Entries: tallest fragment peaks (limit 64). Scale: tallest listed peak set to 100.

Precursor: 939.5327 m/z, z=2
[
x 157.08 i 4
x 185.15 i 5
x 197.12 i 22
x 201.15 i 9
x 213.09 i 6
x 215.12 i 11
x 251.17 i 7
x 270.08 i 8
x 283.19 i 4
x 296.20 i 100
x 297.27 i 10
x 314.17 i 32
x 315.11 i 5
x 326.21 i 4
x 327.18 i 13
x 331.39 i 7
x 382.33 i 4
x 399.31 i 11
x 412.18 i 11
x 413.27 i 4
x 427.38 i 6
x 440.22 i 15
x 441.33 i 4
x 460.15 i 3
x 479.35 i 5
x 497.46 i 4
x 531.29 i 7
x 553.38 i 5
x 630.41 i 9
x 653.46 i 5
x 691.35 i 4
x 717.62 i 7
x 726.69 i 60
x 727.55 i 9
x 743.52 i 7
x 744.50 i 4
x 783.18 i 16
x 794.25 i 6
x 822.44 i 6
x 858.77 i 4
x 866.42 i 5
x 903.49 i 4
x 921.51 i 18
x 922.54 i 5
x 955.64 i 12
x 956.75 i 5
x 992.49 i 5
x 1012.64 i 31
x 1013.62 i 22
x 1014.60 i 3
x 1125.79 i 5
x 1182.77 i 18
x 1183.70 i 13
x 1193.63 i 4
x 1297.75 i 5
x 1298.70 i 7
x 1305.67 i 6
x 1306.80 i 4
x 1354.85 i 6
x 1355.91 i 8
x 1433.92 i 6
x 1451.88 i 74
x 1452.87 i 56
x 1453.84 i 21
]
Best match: ITVLPGDGIGPDIVAEALK
Reliability: 99%
Competing matches: -
PTMs: none; Chemical formula: C85H144N20O27; Backbone bonds with an ion: 13 of 18; Source protein: 3-isopropylmalate dehydrogenase (leuB, B8I4G2); Residues: 5-23; Species: Ruminiclostridium cellulolyticum; Order not fixed by the main ion series: I1-T2, P11-D12, A15-E16, A17-K19
Marked peaks: 331.39 [y3], 531.29 [y5], 630.41 [y6], 743.52 [y7], 955.64 [y9], 1012.64 [y10], 1125.79 [y11], 1182.77 [y12], 1297.75 [y13], 1354.85 [y14], 1451.88 [y15], 726.69 [y15^2], 783.18 [y16^2], 215.12 [b2], 314.17 [b3], 427.38 [b4], 866.42 [b9], 1433.92 [y15-18], 197.12 [b2-18], 296.20 [b3-18], 399.31 [a4], 553.38 [a6], 744.50 [y7 isotope], 956.75 [y9 isotope], 1013.62 [y10 isotope], 1183.70 [y12 isotope], 1452.87 [y15 isotope]

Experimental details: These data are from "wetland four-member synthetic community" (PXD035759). Conditions of this sample: organism: Ruminiclostridium cellulolyticum + Desulfovibrio vulgaris + Methanospirillum hungatei + Methanosaeta concilii; strain: H10 + Hildenborough + JF-1 + GP6; material: cells (quad-culture cell pellet); medium: modified VM medium with 10 g/L cellulose. Proteins were subjected to digestion with trypsin. The spectra come from LTQ Orbitrap Elite, and fragmentation was by HCD. Expect fragment mass errors of up to 0.5 m/z.